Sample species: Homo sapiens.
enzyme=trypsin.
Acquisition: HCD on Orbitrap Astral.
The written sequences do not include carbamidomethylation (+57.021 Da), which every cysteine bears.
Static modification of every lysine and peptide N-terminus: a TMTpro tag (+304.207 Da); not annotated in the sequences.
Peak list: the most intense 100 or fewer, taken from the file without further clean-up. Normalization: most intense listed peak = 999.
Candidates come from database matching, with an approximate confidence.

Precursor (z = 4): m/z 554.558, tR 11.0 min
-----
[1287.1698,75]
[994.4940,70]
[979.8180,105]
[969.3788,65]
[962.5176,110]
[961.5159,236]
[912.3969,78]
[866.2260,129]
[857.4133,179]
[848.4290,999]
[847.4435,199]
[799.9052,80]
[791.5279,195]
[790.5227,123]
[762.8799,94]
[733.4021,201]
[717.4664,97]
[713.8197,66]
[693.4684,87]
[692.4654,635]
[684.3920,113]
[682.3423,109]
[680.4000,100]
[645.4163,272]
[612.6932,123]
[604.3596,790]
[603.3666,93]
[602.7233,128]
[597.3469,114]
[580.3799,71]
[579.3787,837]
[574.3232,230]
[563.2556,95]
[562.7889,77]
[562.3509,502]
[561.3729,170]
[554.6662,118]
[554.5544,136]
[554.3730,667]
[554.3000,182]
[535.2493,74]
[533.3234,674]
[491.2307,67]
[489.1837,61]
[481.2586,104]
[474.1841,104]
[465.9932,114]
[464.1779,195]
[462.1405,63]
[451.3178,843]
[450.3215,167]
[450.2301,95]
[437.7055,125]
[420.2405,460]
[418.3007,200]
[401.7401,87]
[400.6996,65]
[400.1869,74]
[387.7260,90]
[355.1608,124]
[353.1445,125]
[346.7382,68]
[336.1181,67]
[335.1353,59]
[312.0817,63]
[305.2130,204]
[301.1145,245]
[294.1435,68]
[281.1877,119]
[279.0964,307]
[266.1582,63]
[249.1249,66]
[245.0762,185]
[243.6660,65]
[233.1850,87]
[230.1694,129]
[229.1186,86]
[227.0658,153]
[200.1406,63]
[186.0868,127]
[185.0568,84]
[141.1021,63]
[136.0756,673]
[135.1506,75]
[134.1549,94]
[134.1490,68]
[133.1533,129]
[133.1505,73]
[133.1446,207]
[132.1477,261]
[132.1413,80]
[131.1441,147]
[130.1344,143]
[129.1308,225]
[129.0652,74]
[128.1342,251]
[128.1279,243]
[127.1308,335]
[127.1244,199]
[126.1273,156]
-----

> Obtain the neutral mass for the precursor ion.
Subtract 1.00728 from the m/z and multiply the result by 4: 2214.203 Da.

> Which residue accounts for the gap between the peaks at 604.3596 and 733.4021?
The gap comes to 129.0425. The residue that fits is glutamate (E), residue mass 129.0426.

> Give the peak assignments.
126.1273 -> reporter ion | 127.1244 -> reporter ion | 127.1308 -> reporter ion | 128.1279 -> reporter ion | 128.1342 -> reporter ion | 129.1308 -> reporter ion | 130.1344 -> reporter ion | 131.1441 -> reporter ion | 132.1413 -> reporter ion | 132.1477 -> reporter ion | 133.1446 -> reporter ion | 133.1505 -> reporter ion | 133.1533 -> reporter ion | 134.1490 -> reporter ion | 134.1549 -> reporter ion | 135.1506 -> reporter ion | 136.0756 -> Y immonium | 186.0868 -> int(GQ) | 227.0658 -> int(ED-H2O) | 229.1186 -> int(DL) | 245.0762 -> int(ED) | 279.0964 -> int(YD) | 301.1145 -> int(DGQ) | 305.2130 -> cleaved tag | 336.1181 -> int(YDG) | 346.7382 -> y3 2+ | 420.2405 -> b1 | 451.3178 -> y1 | 464.1779 -> int(YDGQ) | 533.3234 -> b2 | 554.5544 -> p 4+ | 562.3509 -> y2-NH3 | 579.3787 -> y2 | 580.3799 -> y2 isotope | 604.3596 -> b3 | 684.3920 -> y9 2+ | 692.4654 -> y3 | 693.4684 -> y3 isotope | 733.4021 -> b4 | 791.5279 -> y4 | 848.4290 -> b5 | 961.5159 -> b6 | 962.5176 -> b6 isotope

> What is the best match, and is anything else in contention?
DLAEDLYDGQVLQK 99%

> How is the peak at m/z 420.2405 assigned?
The ion observed at m/z 420.2405 is b1. It represents the first residue (D), charge 1+.

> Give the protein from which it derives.
Alpha-parvin (PARVA, Q9NVD7), residues 118 to 131.